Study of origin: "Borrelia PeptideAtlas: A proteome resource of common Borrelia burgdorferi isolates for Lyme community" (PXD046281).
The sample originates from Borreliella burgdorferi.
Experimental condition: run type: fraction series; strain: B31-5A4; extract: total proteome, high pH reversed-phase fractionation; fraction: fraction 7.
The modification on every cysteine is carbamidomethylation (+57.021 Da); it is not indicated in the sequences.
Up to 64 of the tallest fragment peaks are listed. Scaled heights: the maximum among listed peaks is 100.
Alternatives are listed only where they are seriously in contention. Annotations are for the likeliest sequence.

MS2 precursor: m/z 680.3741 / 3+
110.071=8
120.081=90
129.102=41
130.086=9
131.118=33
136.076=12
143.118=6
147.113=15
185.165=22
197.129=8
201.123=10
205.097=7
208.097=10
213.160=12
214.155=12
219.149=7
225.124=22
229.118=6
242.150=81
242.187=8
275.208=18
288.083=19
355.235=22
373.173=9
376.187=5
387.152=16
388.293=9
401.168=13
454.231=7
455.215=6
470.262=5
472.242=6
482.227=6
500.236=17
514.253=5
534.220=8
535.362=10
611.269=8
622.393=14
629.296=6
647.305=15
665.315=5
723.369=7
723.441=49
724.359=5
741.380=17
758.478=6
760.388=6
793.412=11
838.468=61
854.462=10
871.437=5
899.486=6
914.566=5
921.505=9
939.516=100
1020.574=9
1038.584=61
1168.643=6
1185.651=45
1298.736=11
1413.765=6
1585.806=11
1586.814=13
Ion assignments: 120.08 -> imm. F, 129.10 -> y1-H2O, 130.09 -> y1-NH3, 147.11 -> y1, 185.17 -> int(LV-CO), 201.12 -> int(VT), 213.16 -> int(LV), 214.16 -> a2, 225.12 -> b2-NH3, 229.12 -> int(DL), 242.15 -> b2, 242.19 -> int(LK), 275.21 -> y2, 288.08 -> int(GDD), 355.24 -> b3, 376.19 -> int(DLF), 387.15 -> int(VGDD), 388.29 -> y3, 401.17 -> int(GDDL), 470.26 -> y8(2+), 535.36 -> y4, 622.39 -> y5, 723.37 -> b7-H2O, 723.44 -> y6, 724.36 -> b7-NH3, 741.38 -> b7, 793.41 -> y14(2+), 838.47 -> y7, 854.46 -> b8, 899.49 -> y16(2+), 921.51 -> y8-H2O, 939.52 -> y8, 1020.57 -> y9-H2O, 1038.58 -> y9, 1185.65 -> y10, 1298.74 -> y11, 1413.77 -> y12, 1585.81 -> y14, 1586.81 -> y14 13C
Best hit: IQLVGDDLFVTN[Deamidated]TSFLKK
Est. probability: 99%
Not ruled out: -
Elemental formula: C94H151N21O29 | Mass error: +0.9 ppm | Bonds covered: 15 of 17 | Observed mass: 2038.100 Da